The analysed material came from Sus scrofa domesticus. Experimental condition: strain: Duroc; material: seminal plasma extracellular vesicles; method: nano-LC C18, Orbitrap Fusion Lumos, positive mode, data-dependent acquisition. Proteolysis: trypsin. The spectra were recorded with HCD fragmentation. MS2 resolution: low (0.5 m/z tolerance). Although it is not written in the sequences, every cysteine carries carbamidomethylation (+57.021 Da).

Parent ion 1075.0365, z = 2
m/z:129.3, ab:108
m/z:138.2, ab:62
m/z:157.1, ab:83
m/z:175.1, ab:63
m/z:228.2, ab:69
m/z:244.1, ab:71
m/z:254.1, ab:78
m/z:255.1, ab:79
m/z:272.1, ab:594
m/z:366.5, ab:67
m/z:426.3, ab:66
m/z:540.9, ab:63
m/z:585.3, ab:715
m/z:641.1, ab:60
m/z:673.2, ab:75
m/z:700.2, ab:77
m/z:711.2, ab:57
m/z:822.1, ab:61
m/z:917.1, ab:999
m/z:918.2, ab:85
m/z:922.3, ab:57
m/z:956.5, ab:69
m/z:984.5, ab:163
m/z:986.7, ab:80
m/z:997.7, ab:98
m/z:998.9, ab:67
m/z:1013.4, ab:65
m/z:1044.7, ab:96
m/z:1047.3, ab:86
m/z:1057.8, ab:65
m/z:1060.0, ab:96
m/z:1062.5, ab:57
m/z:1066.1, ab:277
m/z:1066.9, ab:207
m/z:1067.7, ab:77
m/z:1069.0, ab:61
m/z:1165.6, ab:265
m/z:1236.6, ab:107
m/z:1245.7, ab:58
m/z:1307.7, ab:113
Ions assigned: y1-H2O 157.1; y1 175.1; y2-NH3 255.1; y2 272.1; y5 585.3; y18 2+ 917.1; a11 956.5; b11 984.5; y9 997.7; prec-H2O 2+ 1066.1; y11 1165.6; y12 1236.6; y13 1307.7
Leading candidate: GSGDARLANAAPAPAEDAIEPR
How sure: 99%
Modified residues: none | Molecular formula: C89H145N29O33 | Share of listed intensity explained: 64% | Backbone bonds with an ion: 8 of 21 | Observed mass: 2148.058 Da